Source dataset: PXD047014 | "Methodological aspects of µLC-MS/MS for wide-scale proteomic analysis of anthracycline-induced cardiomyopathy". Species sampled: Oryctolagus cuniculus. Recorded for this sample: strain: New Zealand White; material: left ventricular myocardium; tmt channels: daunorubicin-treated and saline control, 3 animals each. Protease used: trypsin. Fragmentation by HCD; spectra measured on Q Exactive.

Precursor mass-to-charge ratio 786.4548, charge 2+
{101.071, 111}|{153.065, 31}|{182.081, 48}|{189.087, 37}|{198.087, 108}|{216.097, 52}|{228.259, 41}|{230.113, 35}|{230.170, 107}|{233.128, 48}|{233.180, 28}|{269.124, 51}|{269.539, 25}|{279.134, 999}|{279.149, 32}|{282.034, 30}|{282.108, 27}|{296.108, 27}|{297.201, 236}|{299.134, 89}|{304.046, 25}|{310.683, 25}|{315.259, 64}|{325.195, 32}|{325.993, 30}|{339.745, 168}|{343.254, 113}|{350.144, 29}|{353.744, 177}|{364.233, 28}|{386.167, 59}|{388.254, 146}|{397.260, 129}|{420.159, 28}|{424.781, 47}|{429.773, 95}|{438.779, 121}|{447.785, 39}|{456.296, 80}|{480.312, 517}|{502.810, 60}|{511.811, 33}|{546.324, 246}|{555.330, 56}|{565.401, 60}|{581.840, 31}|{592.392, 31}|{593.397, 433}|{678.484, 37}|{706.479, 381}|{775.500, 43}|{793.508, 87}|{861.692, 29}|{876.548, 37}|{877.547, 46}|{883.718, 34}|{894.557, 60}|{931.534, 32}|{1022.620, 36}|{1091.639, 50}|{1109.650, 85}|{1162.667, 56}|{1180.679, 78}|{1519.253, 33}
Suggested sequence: [+229.1629]-IHLISTQSAIPY
Est. probability: 99%
Other candidates: none
PTMs: a TMT 6/10/11-plex tag on the N-terminus
Elemental formula: C70[13C]4H119N16[15N]O20
Calculated monoisotopic mass: 1570.8922 Da
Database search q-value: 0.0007
From protein: Fibrinogen gamma chain (FGG, A0A5F9CEA5)
Protein positions: 259-270
Neutral mass: 1570.895 Da
Termini: one end was not made by the enzyme
Annotation:
  279.134 y(2)
  480.312 b(2)
  593.397 b(3)
  706.479 b(4)
  546.324 b(8)-H2O(2+)
  438.779 b(6)-H2O(2+)
  343.254 b(1)
  101.071 Q immonium
  198.087 internal-QS-H2O
  230.170 cleaved tag
  793.508 b(5)
  1109.650 b(8)
  1180.679 b(9)
  315.259 a(1)
  894.557 b(6)
  565.401 a(3)
  502.810 b(7)-H2O(2+)
  555.330 b(8)(2+)
  1162.667 b(9)-H2O
  216.097 internal-QS
  1091.639 b(8)-H2O
  182.081 y(1)
  775.500 b(5)-H2O
  447.785 b(6)(2+)
  876.548 b(6)-H2O
  189.087 internal-ST
  678.484 a(4)
  1022.620 b(7)
  230.113 internal-TQ
  511.811 b(7)(2+)
  581.840 b(9)-H2O(2+)
  364.233 internal-HLI